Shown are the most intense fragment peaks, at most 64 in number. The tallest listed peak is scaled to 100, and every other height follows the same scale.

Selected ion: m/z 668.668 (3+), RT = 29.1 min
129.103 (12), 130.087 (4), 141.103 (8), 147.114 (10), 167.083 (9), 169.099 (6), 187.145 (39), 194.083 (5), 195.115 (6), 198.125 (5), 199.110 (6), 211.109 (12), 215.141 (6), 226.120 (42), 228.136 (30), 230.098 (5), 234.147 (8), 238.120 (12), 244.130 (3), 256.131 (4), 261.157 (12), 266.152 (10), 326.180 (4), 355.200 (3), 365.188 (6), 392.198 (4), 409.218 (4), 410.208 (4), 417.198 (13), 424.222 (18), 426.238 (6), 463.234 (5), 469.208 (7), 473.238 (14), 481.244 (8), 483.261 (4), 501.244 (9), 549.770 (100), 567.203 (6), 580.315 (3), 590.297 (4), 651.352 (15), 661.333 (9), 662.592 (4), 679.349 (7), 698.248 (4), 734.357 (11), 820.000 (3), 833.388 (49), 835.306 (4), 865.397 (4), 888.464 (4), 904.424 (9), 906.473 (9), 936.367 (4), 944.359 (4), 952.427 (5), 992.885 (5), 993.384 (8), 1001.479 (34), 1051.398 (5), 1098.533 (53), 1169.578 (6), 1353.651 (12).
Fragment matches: 129.103 [y1-H2O]; 130.087 [y1-NH3]; 141.103 [internal-AP-CO]; 147.114 [y1]; 169.099 [internal-AP]; 195.115 [internal-PP]; 198.125 [internal-QP-CO]; 199.110 [internal-PT]; 211.109 [b2-NH3]; 226.120 [internal-QP]; 228.136 [b2]; 234.147 [y2]; 238.120 [internal-PSA-H2O]; 256.131 [internal-PSA]; 266.152 [internal-APP]; 365.188 [y3]; 410.208 [internal-PQPS]; 417.198 [y7++]; 424.222 [internal-QPTP]; 426.238 [b4]; 469.208 [internal-PQQD]; 481.244 [internal-PQPSA]; 501.244 [y9++]; 549.770 [y10++]; 651.352 [b6]; 833.388 [y7]; 888.464 [b9-H2O]; 904.424 [y8]; 906.473 [b9]; 1001.479 [y9]; 1098.533 [y10]; 1169.578 [y11]; 1353.651 [y13]
Best candidate: VQPTPQPSAPPAPQQDMSK
Confidence: very strong, 99%
Modified residues: none; Explained intensity: 72%; Bonds covered: 11 of 18; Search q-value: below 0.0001; Protein: Eukaryotic translation initiation factor 4 gamma 3 isoform X1 (LOC113495640, A0A7E5VPR5); Taxon: Trichoplusia ni; Observed mass: 2002.982 Da; Stretches of unproven order: V1-Q2, P3-T4, P5-Q6, P7-S8, P13-D16

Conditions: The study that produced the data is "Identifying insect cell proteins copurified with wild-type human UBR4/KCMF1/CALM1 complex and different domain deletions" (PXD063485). Derived from Trichoplusia ni. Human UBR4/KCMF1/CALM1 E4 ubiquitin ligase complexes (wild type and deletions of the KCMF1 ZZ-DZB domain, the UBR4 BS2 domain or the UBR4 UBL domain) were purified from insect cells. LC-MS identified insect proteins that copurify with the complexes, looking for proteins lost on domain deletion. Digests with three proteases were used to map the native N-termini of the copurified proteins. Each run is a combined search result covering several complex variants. Sample details: strain: High Five cells; material: purified recombinant human UBR4/KCMF1/CALM1 complex with copurified insect proteins; extract: HisTrap affinity and size-exclusion purification. The sample was digested using trypsin. Instrument: Orbitrap Exploris 480, HCD.